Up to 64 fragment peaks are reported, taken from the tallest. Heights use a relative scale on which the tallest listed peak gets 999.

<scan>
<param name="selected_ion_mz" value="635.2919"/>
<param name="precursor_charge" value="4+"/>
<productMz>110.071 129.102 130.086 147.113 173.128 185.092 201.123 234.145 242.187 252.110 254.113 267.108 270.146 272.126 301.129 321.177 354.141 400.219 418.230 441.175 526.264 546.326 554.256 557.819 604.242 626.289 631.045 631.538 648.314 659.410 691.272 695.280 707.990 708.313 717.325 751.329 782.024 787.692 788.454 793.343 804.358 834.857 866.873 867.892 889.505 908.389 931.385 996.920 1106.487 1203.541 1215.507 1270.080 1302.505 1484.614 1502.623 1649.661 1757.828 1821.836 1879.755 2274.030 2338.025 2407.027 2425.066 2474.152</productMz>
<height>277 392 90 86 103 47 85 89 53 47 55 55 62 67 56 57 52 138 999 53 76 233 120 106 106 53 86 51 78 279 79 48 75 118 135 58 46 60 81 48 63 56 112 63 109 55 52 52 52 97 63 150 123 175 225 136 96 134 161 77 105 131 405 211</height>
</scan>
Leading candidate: LSSEHYSSQSHGN[+0.9840]SM[+15.9949]TELKPSSK
How sure: probable
Intensity explained: 78%
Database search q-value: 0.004
Labelled peaks: [(418.230, "y4"), (2425.066, "y22"), (129.102, "y1-H2O"), (659.410, "y6"), (110.071, "Imm-H"), (546.326, "y5"), (1502.623, "b14"), (1484.614, "b14-H2O"), (1879.755, "b17"), (400.219, "y4-H2O"), (1649.661, "b15"), (717.325, "b6"), (1821.836, "y17"), (2407.027, "y22-H2O"), (554.256, "b5"), (889.505, "y8"), (2338.025, "y21"), (173.128, "a2"), (1757.828, "y17-CH4SO"), (130.086, "y1-NH3"), (234.145, "y2"), (147.113, "y1"), (631.045, "precursor-NH3^4+"), (201.123, "b2"), (788.454, "y7"), (648.314, "y12^2+"), (2274.030, "y21-CH4SO"), (526.264, "a5"), (707.990, "y19^3+"), (272.126, "int(PSS)"), (867.892, "y16^2+"), (804.358, "b7"), (270.146, "b3-H2O"), (321.177, "y3"), (301.129, "int(HY)"), (254.113, "int(PSS-H2O)"), (267.108, "int(EH)"), (441.175, "int(SSEH)"), (242.187, "int(LK)"), (931.385, "b17-H2O^2+"), (1106.487, "b10"), (354.141, "int(SEH)"), (996.920, "b18^2+"), (185.092, "int(PS)")]

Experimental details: This one is from Homo sapiens. Recorded for this sample: strain: HEK293T; material: cells; treatment: insulin; dose: 100 nM; time: 30 min; extract: anti-FLAG immunoprecipitation. The digesting enzyme was trypsin. What were the spectra measured on? Orbitrap Fusion Lumos. Fragments with a clear isotope pattern were recalculated as singly charged ions.